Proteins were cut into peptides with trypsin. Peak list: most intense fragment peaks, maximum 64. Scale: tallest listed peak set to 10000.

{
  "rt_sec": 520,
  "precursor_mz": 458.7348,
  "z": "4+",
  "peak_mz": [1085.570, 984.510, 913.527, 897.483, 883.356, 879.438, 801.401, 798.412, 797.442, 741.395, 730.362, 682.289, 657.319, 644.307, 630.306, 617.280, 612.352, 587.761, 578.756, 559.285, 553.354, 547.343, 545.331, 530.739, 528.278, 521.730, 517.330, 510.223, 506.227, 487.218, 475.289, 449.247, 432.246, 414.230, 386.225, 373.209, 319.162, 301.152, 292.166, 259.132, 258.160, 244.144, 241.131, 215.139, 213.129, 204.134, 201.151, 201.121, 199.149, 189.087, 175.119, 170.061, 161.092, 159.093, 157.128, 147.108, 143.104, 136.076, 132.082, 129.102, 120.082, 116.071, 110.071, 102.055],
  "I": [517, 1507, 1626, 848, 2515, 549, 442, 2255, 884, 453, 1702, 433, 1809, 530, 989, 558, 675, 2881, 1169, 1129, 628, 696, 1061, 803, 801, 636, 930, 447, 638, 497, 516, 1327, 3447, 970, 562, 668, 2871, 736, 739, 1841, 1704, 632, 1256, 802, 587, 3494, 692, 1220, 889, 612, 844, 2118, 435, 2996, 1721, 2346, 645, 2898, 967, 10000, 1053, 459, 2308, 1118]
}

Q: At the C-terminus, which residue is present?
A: K (lysine).

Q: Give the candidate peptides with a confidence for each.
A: YKGEVSHDGSNLIIN[Deamidated]GK
Est. probability: 0.99
Runners-up: -

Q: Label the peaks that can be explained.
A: 129.10 is y1-H2O | 204.13 is y2 | 432.25 is y4 | 136.08 is immonium Y | 587.76 is b11(2+) | 319.16 is y3 | 110.07 is immonium H | 578.76 is b11-H2O(2+) | 559.29 is b5-H2O | 102.06 is immonium E | 545.33 is y5 | 530.74 is b10(2+) | 292.17 is b2 | 301.15 is y3-H2O | 521.73 is b10-H2O(2+) | 644.31 is b12(2+) | 487.22 is b9(2+)

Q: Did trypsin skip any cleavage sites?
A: 1, C-terminal to K2.